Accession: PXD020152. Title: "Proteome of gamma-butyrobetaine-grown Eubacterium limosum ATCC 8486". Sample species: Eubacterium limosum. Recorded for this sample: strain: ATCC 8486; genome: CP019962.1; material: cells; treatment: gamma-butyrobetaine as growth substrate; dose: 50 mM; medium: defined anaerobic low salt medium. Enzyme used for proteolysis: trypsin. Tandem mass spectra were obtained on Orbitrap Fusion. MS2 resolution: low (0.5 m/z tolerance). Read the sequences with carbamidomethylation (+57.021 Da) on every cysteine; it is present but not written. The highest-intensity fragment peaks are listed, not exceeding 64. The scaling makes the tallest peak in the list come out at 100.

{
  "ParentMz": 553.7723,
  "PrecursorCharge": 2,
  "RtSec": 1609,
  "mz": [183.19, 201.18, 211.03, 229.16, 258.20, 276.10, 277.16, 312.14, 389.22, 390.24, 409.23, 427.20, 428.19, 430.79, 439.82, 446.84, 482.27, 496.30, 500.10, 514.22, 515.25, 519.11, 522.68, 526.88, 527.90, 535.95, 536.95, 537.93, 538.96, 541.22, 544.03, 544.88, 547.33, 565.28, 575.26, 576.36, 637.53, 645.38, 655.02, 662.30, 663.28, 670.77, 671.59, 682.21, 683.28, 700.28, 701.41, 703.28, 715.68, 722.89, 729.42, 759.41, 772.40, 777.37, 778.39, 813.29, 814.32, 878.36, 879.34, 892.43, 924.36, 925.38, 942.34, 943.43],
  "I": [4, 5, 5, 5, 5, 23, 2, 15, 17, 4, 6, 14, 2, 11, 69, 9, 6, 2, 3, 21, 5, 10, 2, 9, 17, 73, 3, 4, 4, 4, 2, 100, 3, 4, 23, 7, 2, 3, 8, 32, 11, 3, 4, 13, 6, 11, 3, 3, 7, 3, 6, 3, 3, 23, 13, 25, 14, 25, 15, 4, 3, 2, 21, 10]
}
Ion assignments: y2 at 276.10, y3 at 389.22, y4 at 575.26, y5 at 662.30, y6 at 777.37, y7 at 878.36, y7++ at 439.82, b2 at 229.16, y2-H2O at 258.20, y6-H2O at 759.41, y7-H2O++ at 430.79, b2-H2O at 211.03, b3-H2O at 312.14, b4-H2O at 427.20, b5-H2O at 514.22, b6-H2O at 700.28, b7-H2O at 813.29, b8-H2O at 942.34, a2 at 201.18, precursor-H2O++ at 544.88, y3 M+1 at 390.24, b4-H2O M+1 at 428.19, b5-H2O M+1 at 515.25, y4 M+1 at 576.36, y5 M+1 at 663.28, b6-H2O M+1 at 701.41, y6 M+1 at 778.39, b7-H2O M+1 at 814.32, y7 M+1 at 879.34, b8-H2O M+1 at 943.43
Ranking:
1. EVTDSWIEK - confident, 99%
Modified residues: none | Backbone bonds with an ion: 6 of 8 | Protein: Small ribosomal subunit protein bS6 (rpsF, A0A0U2VS47) | Position in protein: 17-25 | Measured neutral mass: 1105.530 Da